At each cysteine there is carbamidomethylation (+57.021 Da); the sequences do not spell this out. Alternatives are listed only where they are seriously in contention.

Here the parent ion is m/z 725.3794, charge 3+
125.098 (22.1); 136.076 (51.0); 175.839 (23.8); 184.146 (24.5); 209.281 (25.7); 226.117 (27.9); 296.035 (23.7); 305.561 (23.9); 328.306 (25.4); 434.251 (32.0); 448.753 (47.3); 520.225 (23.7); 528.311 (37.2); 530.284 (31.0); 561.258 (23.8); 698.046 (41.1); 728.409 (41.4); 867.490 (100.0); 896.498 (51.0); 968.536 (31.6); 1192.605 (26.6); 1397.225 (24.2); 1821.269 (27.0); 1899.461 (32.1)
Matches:
#1 YPRPTLPAYM(ox)TPIEPQVGK | 0.90
Chemical formula: C100H156N24O28S; Calculated monoisotopic mass: 2173.1242 Da; Error: -3.6 ppm; Explained intensity: 55%; Cleavages seen: 6 of 18; Protein's organism: Nitrososphaera viennensis
Peak assignments: immonium Y 136.076; int. PQ 226.117; y8²⁺ 434.251; b8²⁺ 448.753; y5 528.311; b9²⁺ 530.284; b6 728.409; y8 867.490; b8 896.498; y9 968.536

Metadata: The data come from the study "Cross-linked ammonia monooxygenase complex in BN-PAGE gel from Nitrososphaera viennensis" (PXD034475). Material from Nitrososphaera viennensis EN76 was analysed. The peptides come from proteins digested with trypsin. Instrument and fragmentation method: Q Exactive HF, HCD.